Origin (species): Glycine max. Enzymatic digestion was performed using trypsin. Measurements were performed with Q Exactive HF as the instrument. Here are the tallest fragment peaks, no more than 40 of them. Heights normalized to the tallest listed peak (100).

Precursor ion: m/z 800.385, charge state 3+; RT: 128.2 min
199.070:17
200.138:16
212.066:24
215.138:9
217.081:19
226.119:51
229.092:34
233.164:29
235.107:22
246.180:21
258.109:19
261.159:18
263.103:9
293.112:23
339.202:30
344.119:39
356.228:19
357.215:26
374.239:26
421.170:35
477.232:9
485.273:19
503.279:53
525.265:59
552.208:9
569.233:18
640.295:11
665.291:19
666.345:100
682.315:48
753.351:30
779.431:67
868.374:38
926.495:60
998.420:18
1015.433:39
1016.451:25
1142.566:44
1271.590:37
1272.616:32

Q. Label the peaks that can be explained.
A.
- 246.180: y2
- 374.239: y3
- 503.279: y4
- 666.345: y5
- 779.431: y6
- 926.495: y7
- 1142.566: y9
- 1271.590: y10
- 229.092: b2
- 344.119: b3
- 569.233: b5
- 682.315: b6
- 753.351: b7
- 868.374: b8
- 1015.433: b9
- 356.228: y3-18
- 357.215: y3-17
- 485.273: y4-18
- 212.066: b2-17
- 552.208: b5-17
- 665.291: b6-17
- 998.420: b9-17
- 199.070: internal ES-18
- 217.081: internal ES
- 226.119: internal PQ
- 233.164: internal FI-28
- 235.107: internal DF-28
- 258.109: internal EQ
- 261.159: internal FI
- 263.103: internal DF
- 293.112: internal YE
- 339.202: internal PQL
- 421.170: internal YEQ
- 477.232: internal FIES
- 525.265: internal PQLAD

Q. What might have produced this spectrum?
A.
1. NNDPQLADFIESEFLYEQVK: 0.99